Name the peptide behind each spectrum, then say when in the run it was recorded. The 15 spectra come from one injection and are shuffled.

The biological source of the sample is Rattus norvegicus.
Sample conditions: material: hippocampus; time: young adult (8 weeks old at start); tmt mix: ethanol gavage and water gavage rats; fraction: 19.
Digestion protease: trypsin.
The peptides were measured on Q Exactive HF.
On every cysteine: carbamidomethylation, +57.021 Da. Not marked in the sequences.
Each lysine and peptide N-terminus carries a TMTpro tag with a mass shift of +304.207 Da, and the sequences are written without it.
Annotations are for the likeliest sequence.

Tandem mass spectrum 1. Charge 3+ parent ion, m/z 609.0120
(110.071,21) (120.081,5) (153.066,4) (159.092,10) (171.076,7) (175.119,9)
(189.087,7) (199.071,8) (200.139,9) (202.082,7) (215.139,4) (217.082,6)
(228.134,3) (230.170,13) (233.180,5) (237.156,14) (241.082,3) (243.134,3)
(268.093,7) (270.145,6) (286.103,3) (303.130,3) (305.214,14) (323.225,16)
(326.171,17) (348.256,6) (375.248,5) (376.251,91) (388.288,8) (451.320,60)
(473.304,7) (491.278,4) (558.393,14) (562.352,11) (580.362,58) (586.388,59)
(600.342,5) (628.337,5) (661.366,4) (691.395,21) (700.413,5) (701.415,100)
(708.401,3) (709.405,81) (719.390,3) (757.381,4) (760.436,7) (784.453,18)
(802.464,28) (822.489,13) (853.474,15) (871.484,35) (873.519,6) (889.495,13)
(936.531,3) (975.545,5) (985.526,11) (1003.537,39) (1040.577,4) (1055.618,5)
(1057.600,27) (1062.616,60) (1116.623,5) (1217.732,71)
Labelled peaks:
mz,ion
701.415,b4
376.251,b1
709.405,y3
451.320,y1
586.388,b3
580.362,y2
1003.537,b7
871.484,b6-H2O
802.464,b5
691.395,y3-H2O
784.453,b5-H2O
326.171,internal PID
305.214,tag ion
558.393,a3
889.495,b6
822.489,y4
562.352,y2-H2O
985.526,b7-H2O
200.139,internal NI-CO
199.071,internal DT-H2O
202.082,internal SN
189.087,internal TS
171.076,internal TS-H2O
473.304,b2
348.256,a1
217.082,internal DT
1116.623,b8
975.545,a7
215.139,internal IE-CO
936.531,y5
243.134,internal IE
303.130,internal TSN
228.134,internal NI
Call: APIDTSNIEEK
Match probability: 99%
tR = 56.0 min

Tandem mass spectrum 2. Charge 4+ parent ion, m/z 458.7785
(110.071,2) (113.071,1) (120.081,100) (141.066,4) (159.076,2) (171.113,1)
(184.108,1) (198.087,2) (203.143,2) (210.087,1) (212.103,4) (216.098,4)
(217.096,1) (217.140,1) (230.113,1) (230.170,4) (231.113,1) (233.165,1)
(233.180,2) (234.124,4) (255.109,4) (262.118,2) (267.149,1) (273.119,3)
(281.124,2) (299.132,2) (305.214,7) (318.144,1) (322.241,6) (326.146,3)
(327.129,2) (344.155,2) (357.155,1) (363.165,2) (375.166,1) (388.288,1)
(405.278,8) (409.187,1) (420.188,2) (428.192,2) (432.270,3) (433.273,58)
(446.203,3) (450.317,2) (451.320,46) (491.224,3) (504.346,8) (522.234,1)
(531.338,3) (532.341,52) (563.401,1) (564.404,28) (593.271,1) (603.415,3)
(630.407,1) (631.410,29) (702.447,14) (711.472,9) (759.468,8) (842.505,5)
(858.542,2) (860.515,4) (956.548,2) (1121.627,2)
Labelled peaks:
mz,ion
120.081,imm F
433.273,b1
532.341,b2
451.320,y1
631.410,b3
564.404,y2
702.447,b4
711.472,y3
504.346,a2
759.468,b5
405.278,a1
305.214,tag ion
842.505,b6-H2O
212.103,internal AGT-H2O
255.109,internal GTN-H2O
234.124,internal NF-CO
216.098,internal TN
860.515,b6
141.066,internal GT-H2O
603.415,a3
273.119,internal GTN
344.155,internal AGTN
198.087,internal TN-H2O
262.118,internal NF
159.076,internal GT
858.542,y4
363.165,internal TNF
1121.627,b8
956.548,b7-H2O
420.188,internal GTNF
409.187,internal NFF
171.113,internal VA
230.113,internal AGT
Call: QVVAGTNFFIK
Match probability: 99%
tR = 79.4 min

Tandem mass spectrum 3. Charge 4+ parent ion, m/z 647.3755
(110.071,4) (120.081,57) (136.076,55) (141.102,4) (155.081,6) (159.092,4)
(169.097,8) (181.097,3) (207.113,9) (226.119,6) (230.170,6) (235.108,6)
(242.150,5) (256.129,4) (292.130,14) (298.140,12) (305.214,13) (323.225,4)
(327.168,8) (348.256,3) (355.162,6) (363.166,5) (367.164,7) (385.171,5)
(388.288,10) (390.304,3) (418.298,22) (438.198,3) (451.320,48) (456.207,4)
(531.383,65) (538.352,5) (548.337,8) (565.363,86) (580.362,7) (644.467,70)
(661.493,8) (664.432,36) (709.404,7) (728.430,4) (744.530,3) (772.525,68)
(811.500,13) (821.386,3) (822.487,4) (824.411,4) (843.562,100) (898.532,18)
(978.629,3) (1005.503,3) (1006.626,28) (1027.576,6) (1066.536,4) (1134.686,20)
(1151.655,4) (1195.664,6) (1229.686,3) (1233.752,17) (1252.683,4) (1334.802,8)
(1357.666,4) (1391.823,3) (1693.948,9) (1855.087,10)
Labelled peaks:
mz,ion
843.562,b5
565.363,y2
644.467,b3
772.525,b4
531.383,b2
120.081,imm F
136.076,imm Y
451.320,y1
664.432,y3
1006.626,b6
418.298,b1
1134.686,b7
898.532,y5
1233.752,b8
292.130,internal YQ
305.214,tag ion
811.500,y4
298.140,internal PAE
207.113,internal AY-CO
169.097,internal PA
548.337,y2-NH3
327.168,internal TGPA
1334.802,b9
355.162,internal GPAE
1195.664,y8
155.081,internal GP
235.108,internal AY
1027.576,y6
226.119,internal GPA
385.171,internal PAES
363.166,internal QAY
242.150,internal LQ
141.102,internal PA-CO
1252.683,y9
256.129,internal TGP
744.530,a4
1391.823,b10
390.304,a1
978.629,a6
Call: LLLQAYQVTGPAESFVNK
Match probability: 99%
tR = 93.5 min

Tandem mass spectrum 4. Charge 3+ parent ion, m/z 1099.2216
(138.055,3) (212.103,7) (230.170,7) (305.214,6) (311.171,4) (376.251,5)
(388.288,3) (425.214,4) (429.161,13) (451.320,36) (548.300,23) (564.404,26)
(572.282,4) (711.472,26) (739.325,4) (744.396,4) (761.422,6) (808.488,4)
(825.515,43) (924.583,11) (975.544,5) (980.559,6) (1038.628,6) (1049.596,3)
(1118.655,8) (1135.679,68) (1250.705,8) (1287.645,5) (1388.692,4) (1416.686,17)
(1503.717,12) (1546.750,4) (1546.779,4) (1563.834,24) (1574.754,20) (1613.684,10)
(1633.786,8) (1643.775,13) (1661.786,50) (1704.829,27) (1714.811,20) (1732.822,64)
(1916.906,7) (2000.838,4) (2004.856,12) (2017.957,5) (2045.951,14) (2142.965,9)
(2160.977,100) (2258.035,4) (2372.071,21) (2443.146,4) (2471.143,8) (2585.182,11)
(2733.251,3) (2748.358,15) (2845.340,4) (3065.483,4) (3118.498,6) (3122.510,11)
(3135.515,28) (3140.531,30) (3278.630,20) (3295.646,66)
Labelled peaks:
mz,ion
2160.977,b19
1135.679,y7
3295.646,p
1732.822,b15
1661.786,b14
825.515,y4
451.320,y1
1704.829,a15
564.404,y2
711.472,y3
1563.834,y11
548.300,b3
2372.071,b21
1714.811,b15-H2O
1574.754,b13
1416.686,b11
2748.358,y23
2045.951,b18
1643.775,b14-H2O
429.161,internal PSED
1503.717,b12
924.583,y5
2585.182,b23
2142.965,b19-H2O
1633.786,a14
1118.655,y7-NH3
1250.705,y8
2471.143,b22
212.103,internal PN
1916.906,b17
761.422,b5
305.214,tag ion
1038.628,y6
376.251,b1
1287.645,b10
2017.957,a18
2443.146,a22
744.396,b5-NH3
1546.750,a13
311.171,internal PNV
808.488,y4-NH3
425.214,internal PNVN
1388.692,a11
2845.340,b25
572.282,internal PNVNF
2258.035,b20
Call: AGDGRPCPTAESASAPSEDPNVNFLK
Match probability: 99%
tR = 59.7 min

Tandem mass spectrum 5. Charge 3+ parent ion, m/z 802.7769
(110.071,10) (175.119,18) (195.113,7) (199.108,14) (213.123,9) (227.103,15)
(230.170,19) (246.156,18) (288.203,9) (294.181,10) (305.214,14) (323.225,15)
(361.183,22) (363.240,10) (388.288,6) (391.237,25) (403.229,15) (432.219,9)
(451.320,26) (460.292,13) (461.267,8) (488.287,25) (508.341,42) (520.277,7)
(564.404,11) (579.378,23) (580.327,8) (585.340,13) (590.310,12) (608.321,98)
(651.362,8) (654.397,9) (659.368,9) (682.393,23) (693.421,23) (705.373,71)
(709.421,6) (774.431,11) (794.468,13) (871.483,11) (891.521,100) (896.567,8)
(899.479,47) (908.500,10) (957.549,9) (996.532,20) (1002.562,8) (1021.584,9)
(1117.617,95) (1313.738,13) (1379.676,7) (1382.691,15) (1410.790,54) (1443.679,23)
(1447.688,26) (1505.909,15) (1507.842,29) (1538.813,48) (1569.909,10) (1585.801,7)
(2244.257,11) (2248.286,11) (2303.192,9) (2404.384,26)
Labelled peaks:
mz,ion
891.521,y6
608.321,b3
1117.617,y8
705.373,b4
1410.790,y11
899.479,b6
508.341,y2
1507.842,y12
451.320,y1
488.287,internal PPPPV
391.237,internal PPPV
579.378,y3
693.421,y4
996.532,b7
227.103,internal EP
305.214,tag ion
199.108,internal PT
1313.738,y10
585.340,internal PPPPPV
794.468,y5
590.310,b3-H2O
871.483,a6
294.181,internal PPV
1002.562,y7-H2O
580.327,a3
461.267,b2-H2O
195.113,internal PP
520.277,internal PPVPE
Call: SSEPPPPPPVPEPTNAGK
Match probability: 99%
tR = 56.3 min

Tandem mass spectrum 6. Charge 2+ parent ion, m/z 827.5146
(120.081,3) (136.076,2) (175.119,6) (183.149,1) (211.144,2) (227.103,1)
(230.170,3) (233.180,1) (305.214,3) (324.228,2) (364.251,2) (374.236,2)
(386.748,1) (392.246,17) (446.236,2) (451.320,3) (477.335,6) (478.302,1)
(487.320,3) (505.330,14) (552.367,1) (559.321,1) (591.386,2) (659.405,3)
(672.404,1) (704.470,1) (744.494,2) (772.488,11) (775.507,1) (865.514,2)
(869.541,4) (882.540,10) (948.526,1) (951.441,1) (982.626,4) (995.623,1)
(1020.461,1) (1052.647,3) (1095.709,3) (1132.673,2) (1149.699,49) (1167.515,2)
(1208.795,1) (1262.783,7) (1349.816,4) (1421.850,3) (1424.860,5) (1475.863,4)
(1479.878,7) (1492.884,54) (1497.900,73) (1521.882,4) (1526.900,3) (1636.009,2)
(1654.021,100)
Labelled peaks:
mz,ion
1654.021,p
1149.699,y11
392.246,b1
505.330,b2
772.488,b5
882.540,y8
1262.783,y12
175.119,y1
477.335,a2
982.626,b7
869.541,b6
1095.709,b8
659.405,b4
487.320,b2-H2O
1052.647,y10
305.214,tag ion
324.228,internal LPL
744.494,a5
1132.673,y11-NH3
446.236,y4
591.386,internal PGLPLL
865.514,y8-NH3
364.251,a1
559.321,y5
1208.795,b9
672.404,y6
995.623,y9
478.302,internal PGLPL
Call: SIPGLPLLLAAER
Match probability: 99%
tR = 96.4 min

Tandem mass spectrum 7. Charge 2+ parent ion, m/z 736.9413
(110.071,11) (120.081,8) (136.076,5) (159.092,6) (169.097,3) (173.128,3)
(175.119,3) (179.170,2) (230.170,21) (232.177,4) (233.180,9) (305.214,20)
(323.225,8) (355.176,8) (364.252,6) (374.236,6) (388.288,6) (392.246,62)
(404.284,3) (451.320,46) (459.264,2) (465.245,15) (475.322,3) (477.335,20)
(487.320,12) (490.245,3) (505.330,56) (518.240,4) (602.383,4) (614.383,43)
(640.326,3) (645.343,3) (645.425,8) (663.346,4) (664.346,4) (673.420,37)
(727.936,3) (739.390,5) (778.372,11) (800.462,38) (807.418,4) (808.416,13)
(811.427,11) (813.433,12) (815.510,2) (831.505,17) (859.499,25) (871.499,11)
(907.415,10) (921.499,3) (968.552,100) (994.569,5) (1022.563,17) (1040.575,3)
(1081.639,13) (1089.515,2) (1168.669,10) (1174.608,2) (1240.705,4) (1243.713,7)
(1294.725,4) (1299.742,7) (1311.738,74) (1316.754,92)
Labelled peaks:
mz,ion
968.552,y5
392.246,b1
505.330,b2
451.320,y1
614.383,y2
800.462,y3
673.420,b4
859.499,b5
477.335,a2
305.214,tag ion
1022.563,b6
831.505,a5
1081.639,y6
487.320,b2-H2O
871.499,y4
355.176,internal PAW
645.425,a4
364.252,a1
159.092,imm W
136.076,imm Y
994.569,a6
602.383,b3
518.240,internal PAWY
169.097,internal PA
727.936,p-H2O++
Call: SLPAWYK
Match probability: 99%
tR = 68.2 min

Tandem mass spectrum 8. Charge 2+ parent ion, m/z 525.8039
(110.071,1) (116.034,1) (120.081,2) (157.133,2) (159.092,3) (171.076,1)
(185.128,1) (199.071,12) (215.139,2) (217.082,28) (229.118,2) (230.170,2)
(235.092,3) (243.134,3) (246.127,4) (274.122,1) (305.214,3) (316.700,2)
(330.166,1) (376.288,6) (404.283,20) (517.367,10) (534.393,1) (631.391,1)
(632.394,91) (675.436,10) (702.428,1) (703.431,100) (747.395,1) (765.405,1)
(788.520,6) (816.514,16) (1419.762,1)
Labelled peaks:
mz,ion
703.431,b4
632.394,b3
217.082,y2-H2O
404.283,b1
816.514,b5
675.436,a4
517.367,b2
376.288,a1
788.520,a5
305.214,tag ion
243.134,internal LE
235.092,y2
215.139,internal LE-CO
229.118,internal LD
157.133,internal AL-CO
330.166,y3-H2O
185.128,internal AL
Call: VLDALES
Match probability: 98%
tR = 83.3 min

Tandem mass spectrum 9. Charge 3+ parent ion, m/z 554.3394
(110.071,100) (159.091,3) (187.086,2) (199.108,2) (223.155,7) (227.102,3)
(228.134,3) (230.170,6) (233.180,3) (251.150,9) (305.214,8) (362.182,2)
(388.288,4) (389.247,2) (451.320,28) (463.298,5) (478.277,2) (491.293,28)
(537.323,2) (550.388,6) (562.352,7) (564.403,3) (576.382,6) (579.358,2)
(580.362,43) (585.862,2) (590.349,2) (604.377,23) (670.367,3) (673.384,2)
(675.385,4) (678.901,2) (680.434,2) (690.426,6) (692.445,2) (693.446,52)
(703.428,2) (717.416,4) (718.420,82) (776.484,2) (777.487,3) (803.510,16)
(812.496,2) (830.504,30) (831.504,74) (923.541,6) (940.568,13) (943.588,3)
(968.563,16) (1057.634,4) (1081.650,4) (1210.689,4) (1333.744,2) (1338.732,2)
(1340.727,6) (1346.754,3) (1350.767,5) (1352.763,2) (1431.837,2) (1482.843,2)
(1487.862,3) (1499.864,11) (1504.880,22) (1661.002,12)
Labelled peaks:
mz,ion
110.071,imm H
718.420,b3
831.504,b4
693.446,y3
580.362,y2
830.504,y4
451.320,y1
491.293,b1
604.377,b2
803.510,a4
968.563,b5
940.568,a5
1661.002,p
251.150,internal LH
305.214,tag ion
223.155,internal LH-CO
562.352,y2-H2O
576.382,a2
690.426,a3
463.298,a1
1081.650,b6
1057.634,y6
1210.689,b7
943.588,y5
159.091,imm W
228.134,internal IN
812.496,y4-H2O
478.277,internal INLH
585.862,y7++
Call: WINLHLEK
Match probability: 99%
tR = 69.7 min

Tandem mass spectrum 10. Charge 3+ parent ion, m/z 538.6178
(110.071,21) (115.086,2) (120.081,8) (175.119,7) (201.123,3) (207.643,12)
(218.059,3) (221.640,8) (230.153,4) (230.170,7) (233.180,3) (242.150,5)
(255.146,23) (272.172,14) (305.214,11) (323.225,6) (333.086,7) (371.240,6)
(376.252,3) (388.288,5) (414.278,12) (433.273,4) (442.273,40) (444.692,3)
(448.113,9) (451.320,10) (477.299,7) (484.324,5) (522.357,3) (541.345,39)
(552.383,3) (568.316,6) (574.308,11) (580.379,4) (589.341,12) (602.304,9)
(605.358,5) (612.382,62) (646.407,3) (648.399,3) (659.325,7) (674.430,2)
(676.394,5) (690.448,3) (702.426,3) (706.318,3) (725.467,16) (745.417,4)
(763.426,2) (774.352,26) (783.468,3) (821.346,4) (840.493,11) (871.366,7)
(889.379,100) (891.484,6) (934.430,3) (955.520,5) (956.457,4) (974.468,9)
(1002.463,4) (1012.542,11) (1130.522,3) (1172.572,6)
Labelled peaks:
mz,ion
889.379,b5
612.382,y6
442.273,b1
541.345,y5
774.352,b4
255.146,y2-NH3
110.071,imm H
725.467,y7
272.172,y2
414.278,a1
840.493,y8
574.308,a2
305.214,tag ion
1012.542,y10
602.304,b2
974.468,a6
448.113,internal CGDD
221.640,b1++
175.119,y1
871.366,b5-H2O
659.325,b3
333.086,internal CGD
1172.572,y11
371.240,y3
242.150,internal IAG
955.520,y9
484.324,y4
1002.463,b6
1130.522,b8
218.059,internal CG
Call: HCGDDIAGLVPR
Match probability: 99%
tR = 47.5 min

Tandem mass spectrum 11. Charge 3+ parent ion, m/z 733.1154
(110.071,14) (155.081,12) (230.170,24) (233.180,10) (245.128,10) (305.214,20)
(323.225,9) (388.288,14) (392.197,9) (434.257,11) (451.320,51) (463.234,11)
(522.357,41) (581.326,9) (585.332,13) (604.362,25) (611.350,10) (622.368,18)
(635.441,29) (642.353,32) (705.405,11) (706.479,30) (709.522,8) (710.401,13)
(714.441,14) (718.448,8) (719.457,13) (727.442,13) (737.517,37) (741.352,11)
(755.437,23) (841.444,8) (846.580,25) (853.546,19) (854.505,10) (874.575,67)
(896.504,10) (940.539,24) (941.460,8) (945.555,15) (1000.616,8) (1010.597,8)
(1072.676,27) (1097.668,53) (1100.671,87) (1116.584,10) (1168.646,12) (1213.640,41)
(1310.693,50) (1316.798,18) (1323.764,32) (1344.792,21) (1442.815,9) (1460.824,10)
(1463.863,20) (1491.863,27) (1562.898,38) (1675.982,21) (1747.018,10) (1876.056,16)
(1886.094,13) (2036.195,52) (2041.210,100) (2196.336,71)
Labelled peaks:
mz,ion
1100.671,b4
874.575,b2
1097.668,y7
451.320,y1
522.357,y2
1562.898,b8
737.517,b1
1323.764,y9
706.479,y4
635.441,y3
1072.676,a4
1491.863,b7
846.580,a2
1344.792,b6
1675.982,b9
305.214,tag ion
1463.863,a7
853.546,y5
1316.798,a6
110.071,imm H
727.442,p-NH3+++
463.234,internal PFFA
1747.018,b10
245.128,internal PF
1460.824,y10
392.197,internal PFF
1442.815,y10-H2O
709.522,a1
1000.616,y6
Call: KHPEPFFALAK
Match probability: 99%
tR = 57.5 min

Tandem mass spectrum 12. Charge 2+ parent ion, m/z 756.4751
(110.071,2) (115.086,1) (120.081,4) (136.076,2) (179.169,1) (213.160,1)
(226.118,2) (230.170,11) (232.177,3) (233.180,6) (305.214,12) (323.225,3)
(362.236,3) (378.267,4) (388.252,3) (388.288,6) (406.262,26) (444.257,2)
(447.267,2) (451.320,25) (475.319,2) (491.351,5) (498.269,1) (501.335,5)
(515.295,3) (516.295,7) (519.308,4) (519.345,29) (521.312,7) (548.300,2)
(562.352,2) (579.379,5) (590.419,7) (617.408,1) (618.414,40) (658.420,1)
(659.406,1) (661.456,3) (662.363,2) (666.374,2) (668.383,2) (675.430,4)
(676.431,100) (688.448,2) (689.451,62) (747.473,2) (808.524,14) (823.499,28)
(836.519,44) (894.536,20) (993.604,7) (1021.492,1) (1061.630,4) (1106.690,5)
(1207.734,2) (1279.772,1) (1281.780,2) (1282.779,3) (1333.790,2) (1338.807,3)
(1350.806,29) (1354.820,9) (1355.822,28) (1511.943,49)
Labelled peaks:
mz,ion
676.431,y3
689.451,b4
1511.943,p
836.519,b5
618.414,b3
519.345,b2
823.499,y4
406.262,b1
451.320,y1
894.536,y5
808.524,a5
305.214,tag ion
993.604,y6
590.419,a3
1106.690,y7
501.335,b2-H2O
491.351,a2
579.379,y2
120.081,imm F
1061.630,b7
378.267,a1
661.456,a4
562.352,y2-NH3
226.118,internal PQ
747.473,p-H2O++
659.406,y3-NH3
658.420,y3-H2O
213.160,internal LV
Call: TLVAFPQK
Match probability: 99%
tR = 68.9 min

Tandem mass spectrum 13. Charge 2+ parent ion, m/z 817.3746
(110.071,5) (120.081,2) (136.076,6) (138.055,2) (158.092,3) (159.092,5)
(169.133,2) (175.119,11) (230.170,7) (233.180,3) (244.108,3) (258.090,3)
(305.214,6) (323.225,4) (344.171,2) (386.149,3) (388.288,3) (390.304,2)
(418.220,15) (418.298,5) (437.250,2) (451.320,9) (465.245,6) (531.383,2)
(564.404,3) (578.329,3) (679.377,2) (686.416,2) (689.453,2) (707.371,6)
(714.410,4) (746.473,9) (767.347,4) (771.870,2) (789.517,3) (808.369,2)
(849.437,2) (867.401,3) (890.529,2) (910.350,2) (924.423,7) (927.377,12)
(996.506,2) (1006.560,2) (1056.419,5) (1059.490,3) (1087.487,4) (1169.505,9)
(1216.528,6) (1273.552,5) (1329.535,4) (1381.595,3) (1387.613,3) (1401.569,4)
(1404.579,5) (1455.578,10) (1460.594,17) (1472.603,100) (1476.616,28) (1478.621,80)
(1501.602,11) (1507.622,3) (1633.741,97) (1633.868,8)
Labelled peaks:
mz,ion
1633.741,p
418.220,y3
927.377,y7
175.119,y1
1169.505,y9
924.423,b5
707.371,b3
305.214,tag ion
136.076,imm Y
1216.528,b7
465.245,b1
159.092,imm W
1056.419,y8
1273.552,b8
767.347,y6
1087.487,b6
1059.490,a6
578.329,b2
158.092,y1-NH3
867.401,b4
437.250,a1
910.350,y7-NH3
344.171,y2-NH3
808.369,p-H2O++
679.377,a3
Call: CLECGYEGWR
Match probability: 99%
tR = 54.8 min

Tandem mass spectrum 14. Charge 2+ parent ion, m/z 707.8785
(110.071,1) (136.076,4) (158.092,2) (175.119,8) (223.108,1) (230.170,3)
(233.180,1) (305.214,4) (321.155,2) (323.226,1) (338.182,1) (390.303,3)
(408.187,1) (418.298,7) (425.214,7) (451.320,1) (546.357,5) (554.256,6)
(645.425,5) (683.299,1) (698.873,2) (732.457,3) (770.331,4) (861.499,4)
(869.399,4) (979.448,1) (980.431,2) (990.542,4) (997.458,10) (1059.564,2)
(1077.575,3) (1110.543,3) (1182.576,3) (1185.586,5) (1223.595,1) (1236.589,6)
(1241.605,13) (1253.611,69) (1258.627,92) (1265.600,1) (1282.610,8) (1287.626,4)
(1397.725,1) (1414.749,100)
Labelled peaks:
mz,ion
1414.749,p
997.458,y8
175.119,y1
418.298,b1
425.214,y3
554.256,y4
546.357,b2
645.425,b3
990.542,b6
861.499,b5
136.076,imm Y
770.331,y6
869.399,y7
305.214,tag ion
390.303,a1
732.457,b4
1077.575,b7
980.431,y8-NH3
321.155,y2-NH3
698.873,p-H2O++
158.092,y1-NH3
1059.564,b7-H2O
979.448,y8-H2O
338.182,y2
408.187,y3-NH3
683.299,y5
Call: IQVSEESYR
Match probability: 99%
tR = 42.8 min

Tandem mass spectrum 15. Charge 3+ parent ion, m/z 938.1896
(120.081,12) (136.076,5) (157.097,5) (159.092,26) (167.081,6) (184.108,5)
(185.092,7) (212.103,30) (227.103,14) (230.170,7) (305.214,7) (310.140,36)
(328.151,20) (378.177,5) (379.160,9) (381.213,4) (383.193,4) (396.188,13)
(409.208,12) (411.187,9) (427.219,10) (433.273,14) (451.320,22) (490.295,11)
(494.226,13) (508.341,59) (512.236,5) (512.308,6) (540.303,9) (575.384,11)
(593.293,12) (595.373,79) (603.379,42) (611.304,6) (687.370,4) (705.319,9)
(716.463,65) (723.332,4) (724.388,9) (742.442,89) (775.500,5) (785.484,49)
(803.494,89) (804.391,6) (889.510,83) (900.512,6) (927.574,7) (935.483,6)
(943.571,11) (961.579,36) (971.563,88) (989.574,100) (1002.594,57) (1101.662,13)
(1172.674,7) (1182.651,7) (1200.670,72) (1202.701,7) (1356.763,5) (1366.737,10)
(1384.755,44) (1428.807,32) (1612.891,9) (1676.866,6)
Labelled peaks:
mz,ion
989.574,b6
742.442,y4
803.494,b5
971.563,b6-H2O
889.510,y5
595.373,y3
1200.670,b8
716.463,b4
508.341,y2
1002.594,y6
785.484,b5-H2O
1384.755,b10
603.379,b3
961.579,a6
310.140,internal PET-H2O
1428.807,y10
212.103,internal PN
159.092,imm W
451.320,y1
328.151,internal PET
227.103,internal PE
433.273,b1
396.188,internal PNPS
1101.662,y7
120.081,imm F
490.295,b2
575.384,a3
1366.737,b10-H2O
427.219,internal PETV
1612.891,y12
540.303,internal PETVL
411.187,internal PSPE
1172.674,a8
305.214,tag ion
1182.651,b8-H2O
185.092,internal PS
1202.701,y8
611.304,internal PSPETV
167.081,internal PS-H2O
512.236,internal PSPET
184.108,internal PN-CO
157.097,internal PS-CO
1356.763,a10
775.500,a5
687.370,internal PETVLF
Call: QGILSWPNPSPETVLFFSGK
Match probability: 99%
tR = 101.9 min